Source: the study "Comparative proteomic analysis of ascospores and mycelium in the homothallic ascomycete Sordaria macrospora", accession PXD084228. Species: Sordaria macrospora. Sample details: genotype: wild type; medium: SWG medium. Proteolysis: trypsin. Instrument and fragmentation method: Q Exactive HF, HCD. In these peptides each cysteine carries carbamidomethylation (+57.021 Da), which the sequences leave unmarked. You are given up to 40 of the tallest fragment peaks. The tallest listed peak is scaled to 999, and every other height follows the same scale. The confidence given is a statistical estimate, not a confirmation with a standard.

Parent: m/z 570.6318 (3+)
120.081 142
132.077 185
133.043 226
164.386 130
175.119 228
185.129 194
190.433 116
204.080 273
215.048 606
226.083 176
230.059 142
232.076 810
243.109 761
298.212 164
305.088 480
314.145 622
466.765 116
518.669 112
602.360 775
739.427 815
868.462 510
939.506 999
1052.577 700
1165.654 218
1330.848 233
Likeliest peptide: ACNQALIAEHSNILR (0.99)
Chemical formula: C71H120N24O23S | Error: +3.3 ppm | Matched intensity: 75% | Cleavages seen: 8 of 14 | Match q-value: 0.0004 | Neutral mass: 1708.874 Da
Fragment annotation:
939.51: y(8)
739.43: y(6)
232.08: b(2)
602.36: y(5)
243.11: int. NQ
1052.58: y(9)
314.15: int. NQA
868.46: y(7)
204.08: a(2)
175.12: y(1)
133.04: immonium C(cam)
1165.65: y(10)
185.13: int. AL
298.21: int. ALI